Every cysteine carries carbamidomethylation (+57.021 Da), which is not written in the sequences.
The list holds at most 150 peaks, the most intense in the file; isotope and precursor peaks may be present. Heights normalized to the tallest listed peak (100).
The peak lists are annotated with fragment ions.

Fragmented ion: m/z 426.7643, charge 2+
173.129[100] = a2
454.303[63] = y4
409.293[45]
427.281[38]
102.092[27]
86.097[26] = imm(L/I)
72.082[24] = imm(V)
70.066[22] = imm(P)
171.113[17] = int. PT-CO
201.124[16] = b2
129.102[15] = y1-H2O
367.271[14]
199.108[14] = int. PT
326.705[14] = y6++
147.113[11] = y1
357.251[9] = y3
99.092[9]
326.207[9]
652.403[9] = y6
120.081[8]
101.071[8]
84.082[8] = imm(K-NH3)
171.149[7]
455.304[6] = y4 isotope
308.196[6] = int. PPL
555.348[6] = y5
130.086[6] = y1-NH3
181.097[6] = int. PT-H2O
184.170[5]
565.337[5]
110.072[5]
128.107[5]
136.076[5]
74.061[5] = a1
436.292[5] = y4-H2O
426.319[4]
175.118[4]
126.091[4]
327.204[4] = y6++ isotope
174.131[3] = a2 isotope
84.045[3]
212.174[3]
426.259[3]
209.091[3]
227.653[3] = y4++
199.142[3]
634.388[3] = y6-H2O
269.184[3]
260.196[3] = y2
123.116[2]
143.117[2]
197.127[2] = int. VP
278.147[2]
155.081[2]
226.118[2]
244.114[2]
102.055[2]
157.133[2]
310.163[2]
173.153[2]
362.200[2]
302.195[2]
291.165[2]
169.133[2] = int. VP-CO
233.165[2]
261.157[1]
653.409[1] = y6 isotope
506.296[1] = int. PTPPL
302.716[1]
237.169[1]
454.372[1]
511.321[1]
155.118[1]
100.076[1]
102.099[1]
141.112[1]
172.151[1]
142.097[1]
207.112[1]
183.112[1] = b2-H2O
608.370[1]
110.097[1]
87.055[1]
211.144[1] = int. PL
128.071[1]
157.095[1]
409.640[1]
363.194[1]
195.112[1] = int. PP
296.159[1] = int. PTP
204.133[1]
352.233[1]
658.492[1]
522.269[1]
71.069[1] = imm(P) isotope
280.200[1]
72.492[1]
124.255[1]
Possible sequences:
1. TVPTPPLK: very strong
PTMs: none; Elemental formula: C40H69N9O11; Precursor error: +2.8 ppm; Explained intensity: 60%; Precursor neutral mass: 851.514 Da

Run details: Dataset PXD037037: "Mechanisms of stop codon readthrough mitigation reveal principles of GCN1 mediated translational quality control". Species listed for the study: Caenorhabditis elegans and Homo sapiens. Protease: trypsin. How were the spectra acquired? On Q Exactive HF, using HCD.